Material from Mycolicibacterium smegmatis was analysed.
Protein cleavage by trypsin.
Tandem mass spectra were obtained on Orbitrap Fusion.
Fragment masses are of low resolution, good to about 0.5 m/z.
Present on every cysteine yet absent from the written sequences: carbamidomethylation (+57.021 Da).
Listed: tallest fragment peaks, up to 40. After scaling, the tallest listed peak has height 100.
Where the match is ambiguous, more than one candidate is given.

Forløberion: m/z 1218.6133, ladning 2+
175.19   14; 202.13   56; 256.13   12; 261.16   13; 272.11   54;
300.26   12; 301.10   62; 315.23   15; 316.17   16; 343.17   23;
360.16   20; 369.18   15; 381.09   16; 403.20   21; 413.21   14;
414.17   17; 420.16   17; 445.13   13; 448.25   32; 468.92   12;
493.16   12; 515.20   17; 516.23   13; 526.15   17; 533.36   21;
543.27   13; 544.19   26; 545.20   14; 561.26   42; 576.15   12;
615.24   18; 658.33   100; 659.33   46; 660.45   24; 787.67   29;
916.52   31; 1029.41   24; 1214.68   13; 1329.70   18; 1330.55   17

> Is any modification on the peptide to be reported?
No, none to report.

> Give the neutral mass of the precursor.
Neutral mass: 2435.212 Da; formula: (m/z − 1.00728) × 2.

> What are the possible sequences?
{"SNVFLVFNSVDNALEEPFAAPR": 0.95}

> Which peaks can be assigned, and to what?
175.19 y1 | 202.13 b2 | 272.11 y2 | 301.10 b3 | 343.17 y3 | 414.17 y4 | 420.16 a4 | 448.25 b4 | 533.36 a5 | 543.27 b5-H2O or y5-H2O | 544.19 b5-NH3 or y5-NH3 | 561.26 y5 or b5 | 658.33 y6 | 659.33 y6 iso1 | 916.52 y8 | 1029.41 y9 | 1214.68 y11 | 1329.70 y12 | 1330.55 y12 iso1